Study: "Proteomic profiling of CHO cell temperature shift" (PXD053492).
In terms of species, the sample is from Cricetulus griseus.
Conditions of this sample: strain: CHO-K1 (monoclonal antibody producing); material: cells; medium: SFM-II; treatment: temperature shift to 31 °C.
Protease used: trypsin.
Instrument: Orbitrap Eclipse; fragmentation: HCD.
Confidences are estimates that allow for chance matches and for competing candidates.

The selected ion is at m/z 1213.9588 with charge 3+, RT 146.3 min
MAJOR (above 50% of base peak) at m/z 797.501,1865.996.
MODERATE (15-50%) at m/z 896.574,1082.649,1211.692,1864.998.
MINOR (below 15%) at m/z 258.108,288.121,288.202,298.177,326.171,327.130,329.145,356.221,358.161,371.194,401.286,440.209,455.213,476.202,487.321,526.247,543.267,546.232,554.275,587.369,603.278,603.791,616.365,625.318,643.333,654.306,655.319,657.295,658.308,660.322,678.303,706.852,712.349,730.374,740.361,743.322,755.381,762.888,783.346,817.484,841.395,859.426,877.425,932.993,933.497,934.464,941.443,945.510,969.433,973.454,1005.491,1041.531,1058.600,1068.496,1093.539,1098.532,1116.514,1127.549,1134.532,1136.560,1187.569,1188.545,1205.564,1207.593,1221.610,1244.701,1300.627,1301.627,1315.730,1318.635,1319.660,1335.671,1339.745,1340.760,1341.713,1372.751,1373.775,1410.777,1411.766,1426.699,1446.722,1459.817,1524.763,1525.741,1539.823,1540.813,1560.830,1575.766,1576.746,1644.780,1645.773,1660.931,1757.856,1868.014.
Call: ELLSEASFQEALQESIPDIEAQEWVPLWLLR
Reliability: high, 99%
Molecular formula: C167H255N39O52; Calculated monoisotopic mass: 3638.8508 Da; Error: +1.0 ppm; Intensity explained: 70%; Cleavages seen: 21 of 30; Observed mass: 3638.855 Da
Annotated peaks: 288.202 (y2), 401.286 (y3), 587.369 (y4), 797.501 (y6), 896.574 (y7), 1082.649 (y8), 1211.692 (y9), 1339.745 (y10), 1410.777 (y11), 1539.823 (y12), 1864.998 (y15), 932.993 (y15++), 356.221 (b3), 643.333 (b6), 730.374 (b7), 877.425 (b8), 1005.491 (b9), 1134.532 (b10), 1205.564 (b11), 1318.635 (b12), 1446.722 (b13), 1575.766 (b14), 554.275 (b5-H2O), 625.318 (b6-H2O), 712.349 (b7-H2O), 859.426 (b8-H2O), 1116.514 (b10-H2O), 1187.569 (b11-H2O), 1188.545 (b11-NH3), 1300.627 (b12-H2O), 1301.627 (b12-NH3), 1644.780 (b15-H2O), 1645.773 (b15-NH3), 1757.856 (b16-H2O), 258.108 (internal QE), 298.177 (internal SIP), 326.171 (internal IPD), 329.145 (internal QEA), 358.161 (internal DIE), 371.194 (internal LQE), 455.213 (internal PDIE), 526.247 (internal PDIEA), 654.306 (internal PDIEAQ), 933.497 (y15++ isotope), 1340.760 (y10 isotope), 1540.813 (y12 isotope), 1865.996 (y15 isotope)
Probable second peptide in the scan: LVEGEINPGQTC[Carbamidomethyl]LIIEDVVTSGASVLETVEVLQK, charge 3, m/z 1213.97; its peaks: 487.321 (y4), 616.365 (y5), 1244.701 (y11), 1524.763 (b14)